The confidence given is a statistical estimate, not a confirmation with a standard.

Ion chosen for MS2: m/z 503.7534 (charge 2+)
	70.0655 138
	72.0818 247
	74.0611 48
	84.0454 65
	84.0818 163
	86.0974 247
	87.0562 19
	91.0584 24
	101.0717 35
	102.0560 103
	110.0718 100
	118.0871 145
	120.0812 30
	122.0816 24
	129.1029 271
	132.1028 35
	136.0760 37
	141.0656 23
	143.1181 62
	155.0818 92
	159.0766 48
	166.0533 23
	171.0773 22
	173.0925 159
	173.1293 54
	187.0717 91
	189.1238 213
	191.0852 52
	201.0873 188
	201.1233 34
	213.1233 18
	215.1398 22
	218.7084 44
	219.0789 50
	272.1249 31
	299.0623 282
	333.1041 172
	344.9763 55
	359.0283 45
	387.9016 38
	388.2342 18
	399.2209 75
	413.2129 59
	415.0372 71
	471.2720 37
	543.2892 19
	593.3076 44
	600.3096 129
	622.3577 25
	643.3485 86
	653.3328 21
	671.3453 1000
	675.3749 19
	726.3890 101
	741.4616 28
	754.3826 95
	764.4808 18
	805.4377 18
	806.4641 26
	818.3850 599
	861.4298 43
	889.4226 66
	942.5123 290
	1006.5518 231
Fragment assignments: 72.0818 = imm V, 84.0454 = imm E-H2O, 86.0974 = imm L/I, 102.0560 = imm E, 118.0871 = y1, 173.1293 = int(IS-CO), 189.1238 = y2, 191.0852 = int(AM[Oxidation]-CO), 201.1233 = int(IS), 219.0789 = int(AM[Oxidation]), 543.2892 = b5, 600.3096 = b6, 653.3328 = b7-H2O, 671.3453 = b7, 754.3826 = b8-CH4SO, 818.3850 = b8, 861.4298 = a9, 889.4226 = b9
Possible identities:
* REISGGAM[Oxidation]AV (0.99)
PTMs: oxidation on M8
Formula: C40H71N13O15S
Precursor error: +0.9 ppm
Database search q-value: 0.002
Measured neutral mass: 1005.492 Da
Order not fixed by the main ion series: R1-G5

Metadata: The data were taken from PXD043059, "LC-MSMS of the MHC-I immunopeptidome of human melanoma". The sample analysed here came from Homo sapiens. Experimental condition: extract: MHC class I immunoprecipitated peptides. Keep in mind that nobody digested this sample with a protease before measuring it. Spectra were acquired on orbitrap.